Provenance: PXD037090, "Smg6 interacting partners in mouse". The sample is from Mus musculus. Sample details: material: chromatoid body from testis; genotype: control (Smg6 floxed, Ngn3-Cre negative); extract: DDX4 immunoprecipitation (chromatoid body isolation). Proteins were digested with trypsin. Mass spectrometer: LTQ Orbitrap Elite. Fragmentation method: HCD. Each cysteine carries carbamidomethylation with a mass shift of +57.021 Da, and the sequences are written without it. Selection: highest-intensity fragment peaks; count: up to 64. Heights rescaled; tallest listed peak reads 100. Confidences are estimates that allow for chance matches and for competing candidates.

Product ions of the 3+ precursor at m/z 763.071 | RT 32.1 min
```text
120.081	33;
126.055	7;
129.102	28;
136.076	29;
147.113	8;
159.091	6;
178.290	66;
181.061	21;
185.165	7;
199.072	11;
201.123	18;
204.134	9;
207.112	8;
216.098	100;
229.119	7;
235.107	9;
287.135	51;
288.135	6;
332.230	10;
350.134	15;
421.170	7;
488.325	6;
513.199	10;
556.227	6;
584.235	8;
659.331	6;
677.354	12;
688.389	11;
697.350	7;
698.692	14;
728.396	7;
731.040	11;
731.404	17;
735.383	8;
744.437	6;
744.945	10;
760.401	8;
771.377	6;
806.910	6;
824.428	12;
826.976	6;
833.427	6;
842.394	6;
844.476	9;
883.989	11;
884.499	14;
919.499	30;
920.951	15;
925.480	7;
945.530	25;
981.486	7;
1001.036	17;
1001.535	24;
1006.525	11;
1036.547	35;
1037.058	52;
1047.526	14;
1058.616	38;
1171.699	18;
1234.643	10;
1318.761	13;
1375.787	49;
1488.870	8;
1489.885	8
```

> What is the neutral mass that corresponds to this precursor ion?
The value is 2286.191 Da, the product of (m/z − 1.00728) and 3.

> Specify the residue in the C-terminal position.
Lysine, K.

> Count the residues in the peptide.
Peptide length = 21 residues.

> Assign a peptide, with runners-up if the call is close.
- SQAYADYIGFILTLNEGVKGK	high

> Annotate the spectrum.
b2 216.098, y19++ M+1 1037.058, b3 287.135, y13 1375.787, y10 1058.616, y19++ 1036.547, imm F 120.081, y17++ 919.499, imm Y 136.076, y1-H2O 129.102, y9 945.530, y18++ M+1 1001.535, y11 1171.699, y18++ 1001.036, y7 731.404, int. YAD 350.134, y12 1318.761, b2-NH3 199.072, y16++ 883.989, y13++ 688.389, y14++ 744.945, int. YADY 513.199, y3 332.230, y8 844.476, y2 204.134, int. AY 235.107, int. AY-CO 207.112, y14 M+1 1489.885, y1 147.113, y14 1488.870, int. AYAD 421.170, y5 488.325